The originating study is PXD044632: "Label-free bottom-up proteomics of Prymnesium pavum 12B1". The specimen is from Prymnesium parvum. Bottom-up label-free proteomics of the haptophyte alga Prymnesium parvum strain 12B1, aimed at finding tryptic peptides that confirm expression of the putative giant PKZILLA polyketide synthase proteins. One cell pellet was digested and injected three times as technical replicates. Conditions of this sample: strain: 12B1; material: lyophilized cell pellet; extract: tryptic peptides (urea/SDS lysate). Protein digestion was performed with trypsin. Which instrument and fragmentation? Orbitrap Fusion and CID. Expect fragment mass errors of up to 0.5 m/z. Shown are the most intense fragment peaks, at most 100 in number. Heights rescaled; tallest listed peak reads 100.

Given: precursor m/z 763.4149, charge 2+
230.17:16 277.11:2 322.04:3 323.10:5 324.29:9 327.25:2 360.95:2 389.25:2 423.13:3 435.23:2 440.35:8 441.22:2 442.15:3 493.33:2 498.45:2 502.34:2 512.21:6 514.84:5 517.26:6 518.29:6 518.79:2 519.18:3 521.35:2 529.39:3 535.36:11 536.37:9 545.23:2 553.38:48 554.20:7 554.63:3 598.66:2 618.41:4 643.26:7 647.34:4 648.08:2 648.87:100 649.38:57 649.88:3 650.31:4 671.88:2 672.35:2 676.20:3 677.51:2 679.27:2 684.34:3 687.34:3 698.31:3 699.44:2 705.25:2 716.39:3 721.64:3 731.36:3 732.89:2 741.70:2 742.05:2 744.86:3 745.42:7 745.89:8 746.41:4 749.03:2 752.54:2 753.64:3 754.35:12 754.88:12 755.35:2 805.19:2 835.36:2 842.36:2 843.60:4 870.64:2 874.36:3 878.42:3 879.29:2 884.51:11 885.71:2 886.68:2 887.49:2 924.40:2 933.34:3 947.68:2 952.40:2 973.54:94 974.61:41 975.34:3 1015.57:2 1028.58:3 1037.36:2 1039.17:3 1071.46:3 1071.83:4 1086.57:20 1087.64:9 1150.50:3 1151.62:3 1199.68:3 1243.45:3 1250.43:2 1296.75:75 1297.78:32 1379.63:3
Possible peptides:
#1 TQPLLPLDQMLEK (0.99)
Modifications: none | Molecular formula: C68H116N16O21S | Bonds covered: 5 of 12 | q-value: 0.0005
Peaks accounted for:
- b2, 230.17
- b3, 327.25
- y3, 389.25
- b4, 440.35
- b4 M+1, 441.22
- y4-H2O, 502.34
- b5-H2O, 535.36
- b5, 553.38
- b5 M+1, 554.20
- y11++, 648.87
- parent-H2O++, 754.35
- y8, 973.54
- y8 M+1, 974.61
- y9, 1086.57
- y9 M+1, 1087.64
- y10, 1199.68
- y11, 1296.75
- y11 M+1, 1297.78